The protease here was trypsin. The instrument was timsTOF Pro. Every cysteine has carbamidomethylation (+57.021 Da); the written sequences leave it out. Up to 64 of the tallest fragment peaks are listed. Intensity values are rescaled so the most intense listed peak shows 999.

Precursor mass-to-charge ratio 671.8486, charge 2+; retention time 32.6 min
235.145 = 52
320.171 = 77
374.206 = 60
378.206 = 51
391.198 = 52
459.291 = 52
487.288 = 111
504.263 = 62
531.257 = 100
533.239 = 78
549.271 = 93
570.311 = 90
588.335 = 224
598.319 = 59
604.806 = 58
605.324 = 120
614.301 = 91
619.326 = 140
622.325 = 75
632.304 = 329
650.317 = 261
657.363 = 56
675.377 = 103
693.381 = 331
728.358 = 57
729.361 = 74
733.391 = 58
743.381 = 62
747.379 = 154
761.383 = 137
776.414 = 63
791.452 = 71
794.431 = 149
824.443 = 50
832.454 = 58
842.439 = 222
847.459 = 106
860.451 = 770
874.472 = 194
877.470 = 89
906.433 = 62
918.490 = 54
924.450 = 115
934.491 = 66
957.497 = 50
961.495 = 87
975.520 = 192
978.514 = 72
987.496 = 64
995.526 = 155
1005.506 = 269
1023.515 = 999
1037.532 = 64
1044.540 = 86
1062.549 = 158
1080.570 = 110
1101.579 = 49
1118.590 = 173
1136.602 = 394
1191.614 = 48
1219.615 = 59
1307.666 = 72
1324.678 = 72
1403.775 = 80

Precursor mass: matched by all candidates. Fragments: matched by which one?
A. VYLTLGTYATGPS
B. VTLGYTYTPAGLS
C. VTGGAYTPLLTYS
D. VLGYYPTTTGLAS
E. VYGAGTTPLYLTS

E fits best. b and y ions that find a matching peak: 1 for A, 0 for B, 7 for C, 1 for D and 10 for E.

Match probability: 0.99
Peak identities: 1023.515 b10, 860.451 b9, 1136.602 b11, 693.381 y6, 632.304 b7-H2O, 1005.506 b10-H2O, 650.317 b7, 842.439 b9-H2O, 1118.590 b11-H2O, 1062.549 y11-H2O, 995.526 a10, 747.379 b8, 794.431 y7, 1080.570 y11, 675.377 y6-H2O, 531.257 b6-H2O, 549.271 b6, 877.470 y8-H2O, 622.325 a7, 729.361 b8-H2O, 934.491 y9-H2O, 776.414 y7-H2O, 374.206 internal PLY, 832.454 a9, 235.145 a2, 391.198 b4, 378.206 internal YLT